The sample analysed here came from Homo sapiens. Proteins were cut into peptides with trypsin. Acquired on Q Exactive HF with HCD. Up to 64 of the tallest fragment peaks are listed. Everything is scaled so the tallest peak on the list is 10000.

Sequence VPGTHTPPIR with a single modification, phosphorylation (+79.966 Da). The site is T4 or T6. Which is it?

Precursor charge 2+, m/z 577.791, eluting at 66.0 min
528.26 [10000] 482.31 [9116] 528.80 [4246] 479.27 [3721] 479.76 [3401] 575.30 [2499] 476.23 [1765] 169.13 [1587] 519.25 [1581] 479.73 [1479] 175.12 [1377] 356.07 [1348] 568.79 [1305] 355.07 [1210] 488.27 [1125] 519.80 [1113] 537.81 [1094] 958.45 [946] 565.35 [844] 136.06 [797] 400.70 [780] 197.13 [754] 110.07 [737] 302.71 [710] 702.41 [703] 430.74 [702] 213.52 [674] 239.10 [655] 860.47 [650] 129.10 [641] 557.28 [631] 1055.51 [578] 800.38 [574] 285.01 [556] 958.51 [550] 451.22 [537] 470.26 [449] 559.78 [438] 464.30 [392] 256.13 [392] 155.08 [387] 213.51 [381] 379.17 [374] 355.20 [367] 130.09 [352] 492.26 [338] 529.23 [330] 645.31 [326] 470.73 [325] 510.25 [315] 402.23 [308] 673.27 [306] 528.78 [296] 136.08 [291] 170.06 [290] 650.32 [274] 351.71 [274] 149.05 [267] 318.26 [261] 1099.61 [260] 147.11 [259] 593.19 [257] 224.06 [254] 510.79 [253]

The assignment to T6 agrees with b4 at 355.20, y6++ at 400.70 and y6 at 800.38, while the assignment to T4 does not. Answer: T6 (VPGTHT[Phospho]PPIR).

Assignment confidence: 99%
Ion assignments:
528.26,y9++
482.31,y4
528.80,precursor-H3PO4++
479.27,y9-H3PO4++
575.30,b6-H3PO4
169.13,a2
519.25,y9-H2O++
479.73,y8++
175.12,y1
568.79,precursor-H2O++
958.45,y8
565.35,y5-H3PO4
400.70,y6++
197.13,b2
110.07,H immonium
702.41,y6-H3PO4
430.74,y8-H3PO4++
860.47,y8-H3PO4
1055.51,y9
800.38,y6
451.22,y7++
464.30,y4-H2O
256.13,int PGT
155.08,int PG
355.20,b4
492.26,b5
645.31,y5-H2O
470.73,y8-H2O++
402.23,y7-H3PO4++
673.27,b6
351.71,y6-H3PO4++